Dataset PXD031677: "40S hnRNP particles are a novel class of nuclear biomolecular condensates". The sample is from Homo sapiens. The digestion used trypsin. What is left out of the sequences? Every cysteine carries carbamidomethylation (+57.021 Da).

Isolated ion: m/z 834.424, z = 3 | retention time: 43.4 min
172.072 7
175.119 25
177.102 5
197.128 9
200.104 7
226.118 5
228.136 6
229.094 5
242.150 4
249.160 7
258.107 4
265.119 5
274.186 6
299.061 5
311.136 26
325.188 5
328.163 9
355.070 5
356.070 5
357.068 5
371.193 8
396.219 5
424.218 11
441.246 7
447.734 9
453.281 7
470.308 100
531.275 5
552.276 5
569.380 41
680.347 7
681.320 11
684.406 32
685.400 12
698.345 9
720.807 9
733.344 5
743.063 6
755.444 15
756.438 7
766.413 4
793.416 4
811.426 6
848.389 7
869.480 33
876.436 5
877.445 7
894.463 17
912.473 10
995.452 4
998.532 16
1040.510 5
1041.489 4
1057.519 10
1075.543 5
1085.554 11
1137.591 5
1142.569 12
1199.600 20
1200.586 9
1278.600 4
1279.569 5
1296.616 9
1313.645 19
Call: QAQLQELTYLNGGSENADVPVVR, probability 99%
Modified residues: none
Formula: C107H173N31O38
Theoretical neutral mass: 2500.2558 Da
Matched intensity: 77%
Cleavages seen: 19 of 22
Species: Homo sapiens
Residues whose order the peaks leave open: Q1-A2, Q5-E6, P20-V21
Matched peaks:
172.072 7 NG internal
175.119 25 y(1)
177.102 5 unassigned
197.128 9 VP internal
200.104 7 b(2)
226.118 5 unassigned
228.136 6 LN internal
229.094 5 NGG internal
242.150 4 QL internal
249.160 7 unassigned
258.107 4 QE internal
265.119 5 TY internal
274.186 6 y(2)
299.061 5 unassigned
311.136 26 b(3)-17
325.188 5 unassigned
328.163 9 b(3)
355.070 5 unassigned
356.070 5 unassigned
357.068 5 unassigned
371.193 8 LQE internal
396.219 5 unassigned
424.218 11 b(4)-17
441.246 7 b(4)
447.734 9 unassigned
453.281 7 y(4)-17
470.308 100 y(4)
531.275 5 unassigned
552.276 5 b(5)-17
569.380 41 y(5)
680.347 7 b(6)-18
681.320 11 b(6)-17
684.406 32 y(6)
685.400 12 unassigned
698.345 9 b(6)
720.807 9 unassigned
733.344 5 unassigned
743.063 6 unassigned
755.444 15 y(7)
756.438 7 unassigned
766.413 4 unassigned
793.416 4 b(7)-18
811.426 6 b(7)
848.389 7 unassigned
869.480 33 y(8)
876.436 5 unassigned
877.445 7 unassigned
894.463 17 b(8)-18
912.473 10 b(8)
995.452 4 unassigned
998.532 16 y(9)
1040.510 5 unassigned
1041.489 4 unassigned
1057.519 10 b(9)-18
1075.543 5 b(9)
1085.554 11 y(10)
1137.591 5 unassigned
1142.569 12 y(11)
1199.600 20 y(12)
1200.586 9 unassigned
1278.600 4 unassigned
1279.569 5 unassigned
1296.616 9 y(13)-17
1313.645 19 y(13)